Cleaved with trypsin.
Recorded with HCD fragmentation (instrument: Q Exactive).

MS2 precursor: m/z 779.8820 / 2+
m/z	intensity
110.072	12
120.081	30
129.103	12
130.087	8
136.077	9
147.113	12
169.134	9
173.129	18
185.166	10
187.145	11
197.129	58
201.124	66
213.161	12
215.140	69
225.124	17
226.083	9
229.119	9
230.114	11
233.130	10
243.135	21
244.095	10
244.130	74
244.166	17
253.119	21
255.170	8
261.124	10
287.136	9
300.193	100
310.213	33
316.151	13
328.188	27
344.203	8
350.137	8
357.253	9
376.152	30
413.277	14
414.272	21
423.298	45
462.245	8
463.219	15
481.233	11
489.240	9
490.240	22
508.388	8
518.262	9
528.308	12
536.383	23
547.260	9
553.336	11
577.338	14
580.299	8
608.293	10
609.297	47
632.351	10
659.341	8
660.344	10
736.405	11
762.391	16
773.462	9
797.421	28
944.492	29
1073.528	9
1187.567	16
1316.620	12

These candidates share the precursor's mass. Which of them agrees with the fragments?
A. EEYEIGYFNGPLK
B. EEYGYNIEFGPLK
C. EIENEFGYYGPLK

EIENEFGYYGPLK (C).

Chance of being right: 0.99
Ion assignments: imm(F) = 120.081, y1-H2O = 129.103, y1-NH3 = 130.087, imm(Y) = 136.077, y1 = 147.113, a2 = 215.140, b2-H2O = 225.124, b2 = 243.135, y3 = 357.253, y4 = 414.272, y5 = 577.338, y7 = 797.421, y8 = 944.492, y9 = 1073.528, y10 = 1187.567, y11 = 1316.620